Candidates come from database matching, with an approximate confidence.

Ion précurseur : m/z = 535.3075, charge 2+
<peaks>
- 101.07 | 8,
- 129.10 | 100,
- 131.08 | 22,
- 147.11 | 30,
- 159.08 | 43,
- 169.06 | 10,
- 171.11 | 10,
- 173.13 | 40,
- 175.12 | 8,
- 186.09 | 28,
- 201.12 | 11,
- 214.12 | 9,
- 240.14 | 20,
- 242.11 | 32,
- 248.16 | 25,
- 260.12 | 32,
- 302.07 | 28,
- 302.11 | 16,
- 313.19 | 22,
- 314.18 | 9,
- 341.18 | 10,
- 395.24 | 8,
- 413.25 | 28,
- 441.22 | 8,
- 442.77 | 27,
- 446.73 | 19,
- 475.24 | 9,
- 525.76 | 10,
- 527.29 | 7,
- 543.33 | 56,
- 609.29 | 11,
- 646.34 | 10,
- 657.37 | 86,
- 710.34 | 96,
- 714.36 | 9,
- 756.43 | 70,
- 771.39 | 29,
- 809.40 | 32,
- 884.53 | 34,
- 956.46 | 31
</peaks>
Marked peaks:
mz,ion
175.12,y(1)
543.33,y(5)
657.37,y(6)
756.43,y(7)
884.53,y(8)
442.77,y(8)++
186.09,b(2)
314.18,b(3)
413.25,b(4)
527.29,b(5)
169.06,b(2)-NH3
395.24,b(4)-H2O
101.07,Imm-Q
Candidate: GQKVNPTGLR (high, 99%)
Modifications: none; Molecular formula: C45H80N16O14; Neutral mass: 1068.600 Da
Another precursor seems to contribute: TGTVTM[Oxidation]DVTK (2+, m/z 534.77): y(1) 147.11, b(2) 159.08, y(2) 248.16, b(3) 260.12, y(5) 609.29, y(6) 710.34, y(7) 809.40

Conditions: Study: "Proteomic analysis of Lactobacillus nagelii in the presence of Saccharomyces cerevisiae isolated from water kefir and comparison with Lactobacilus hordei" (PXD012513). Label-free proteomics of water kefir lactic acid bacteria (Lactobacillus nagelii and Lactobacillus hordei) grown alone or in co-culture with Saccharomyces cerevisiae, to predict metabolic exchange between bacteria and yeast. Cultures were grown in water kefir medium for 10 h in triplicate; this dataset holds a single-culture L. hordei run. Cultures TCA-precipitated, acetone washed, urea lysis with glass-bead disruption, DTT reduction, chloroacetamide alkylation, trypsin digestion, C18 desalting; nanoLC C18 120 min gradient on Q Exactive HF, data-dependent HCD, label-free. Digestion was done with trypsin. Setup: Q Exactive HF, HCD.